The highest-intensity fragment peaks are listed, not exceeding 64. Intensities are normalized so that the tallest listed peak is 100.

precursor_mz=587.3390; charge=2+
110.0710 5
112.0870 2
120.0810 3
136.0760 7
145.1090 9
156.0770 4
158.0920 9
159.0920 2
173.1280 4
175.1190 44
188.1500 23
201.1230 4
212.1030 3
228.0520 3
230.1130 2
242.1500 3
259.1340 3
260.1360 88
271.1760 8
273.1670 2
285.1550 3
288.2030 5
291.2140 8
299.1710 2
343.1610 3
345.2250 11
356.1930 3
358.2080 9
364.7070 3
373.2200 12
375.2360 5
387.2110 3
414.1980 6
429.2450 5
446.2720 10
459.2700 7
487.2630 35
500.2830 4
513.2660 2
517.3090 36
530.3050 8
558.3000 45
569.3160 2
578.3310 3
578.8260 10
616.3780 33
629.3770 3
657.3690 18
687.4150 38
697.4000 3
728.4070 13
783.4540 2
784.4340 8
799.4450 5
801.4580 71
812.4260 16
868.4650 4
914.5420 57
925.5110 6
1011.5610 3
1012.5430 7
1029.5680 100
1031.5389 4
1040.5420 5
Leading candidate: (+144.10)-DINAVAASLR
Confidence in the match: high, 99%
Elemental formula: C47[13C]3H88N15[15N]O16
Theoretical neutral mass: 1172.6635 Da
Error: -0.1 ppm
Explained intensity: 74%
Bond coverage: 9 of 9
Assignments: 260.1360 [b(1)]; 801.4580 [y(8)]; 914.5420 [y(9)]; 558.3000 [b(4)]; 175.1190 [y(1)]; 687.4150 [y(7)]; 517.3090 [y(5)]; 487.2630 [b(3)]; 616.3780 [y(6)]; 657.3690 [b(5)]; 728.4070 [b(6)]; 373.2200 [b(2)]; 345.2250 [a(2)]; 578.8260 [p-NH3++]; 446.2720 [y(4)]; 145.1090 [tag ion]; 358.2080 [y(3)-NH3]; 158.0920 [y(1)-NH3]; 271.1760 [y(2)-NH3]; 784.4340 [y(8)-NH3]; 530.3050 [a(4)]; 459.2700 [a(3)]; 375.2360 [y(3)]; 288.2030 [y(2)]; 799.4450 [b(7)]; 429.2450 [y(4)-NH3]; 500.2830 [y(5)-NH3]; 868.4650 [b(8)-H2O]; 173.1280 [internal SL-CO]; 201.1230 [internal SL]; 356.1930 [internal NAVA]; 629.3770 [a(5)]; 285.1550 [internal NAV]; 578.3310 [p-H2O++]; 242.1500 [internal AVA]; 212.1030 [internal AAS-H2O]; 299.1710 [internal INA]; 112.0870 [immonium R-NH3]; 783.4540 [y(8)-H2O]; 230.1130 [internal AAS]

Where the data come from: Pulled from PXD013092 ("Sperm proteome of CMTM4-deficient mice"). The sample material stems from Mus musculus. The sample: material: sperm; itraq mix: Cmtm4 knockout and wild type. The peptides come from proteins digested with trypsin. Which instrument? Q Exactive.